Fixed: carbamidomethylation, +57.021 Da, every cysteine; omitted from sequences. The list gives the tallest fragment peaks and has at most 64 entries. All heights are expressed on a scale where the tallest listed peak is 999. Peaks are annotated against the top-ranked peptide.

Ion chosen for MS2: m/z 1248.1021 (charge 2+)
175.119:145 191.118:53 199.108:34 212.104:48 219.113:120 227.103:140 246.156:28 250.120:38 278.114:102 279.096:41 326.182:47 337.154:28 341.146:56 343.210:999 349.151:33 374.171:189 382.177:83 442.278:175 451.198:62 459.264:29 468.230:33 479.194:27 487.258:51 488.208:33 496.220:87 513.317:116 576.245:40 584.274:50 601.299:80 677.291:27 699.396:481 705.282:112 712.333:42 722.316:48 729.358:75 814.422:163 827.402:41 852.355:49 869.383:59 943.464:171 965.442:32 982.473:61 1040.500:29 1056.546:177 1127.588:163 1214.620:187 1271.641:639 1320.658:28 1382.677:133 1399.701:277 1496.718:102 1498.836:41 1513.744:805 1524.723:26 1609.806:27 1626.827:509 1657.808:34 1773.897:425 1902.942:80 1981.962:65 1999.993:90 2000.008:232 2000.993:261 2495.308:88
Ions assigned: y1 175.119; y2 246.156; y3 343.210; y4 442.278; y5 513.317; y6 699.396; y7 814.422; y8 943.464; y9 1056.546; y10 1127.588; y11 1214.620; y12 1271.641; y13 1399.701; y14 1513.744; y15 1626.827; y16 1773.897; y17 1902.942; y18 1999.993; b2 219.113; b3 382.177; b4 496.220; b6 722.316; b7 869.383; b8 982.473; y3-NH3 326.182; y13-NH3 1382.677; y14-NH3 1496.718; y15-NH3 1609.806; b4-NH3 479.194; b5-NH3 576.245; b7-NH3 852.355; b8-NH3 965.442; a2 191.118; internal-PE-CO 199.108; internal-NP 212.104; internal-PE 227.103; internal-YN-CO 250.120; internal-YN 278.114; internal-NPE 341.146; internal-AYN 349.151; internal-PEF 374.171; internal-PEFL 487.258; internal-PEFLN 601.299; internal-PEFLNQ 729.358
Possible sequences:
* FAYNPEFLNQGSALEDWAVPAR	99%
Modified residues: none
Precursor mass error: -0.8 ppm
Cleavages seen: 20 of 21
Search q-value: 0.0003
Protein match: UDP-glucose 6-dehydrogenase (ywqF1, A0ABY3Z2H8)
Location: 142-163
Order not shown by the fragments: F1-A2

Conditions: Sample from Streptomyces rimosus subsp. rimosus. Sample details: material: cells. Protease for the digest: trypsin. Mass spectrometer: Q Exactive HF. Multiply charged fragments may be listed at their singly charged m/z, since the data were charge-deconvoluted.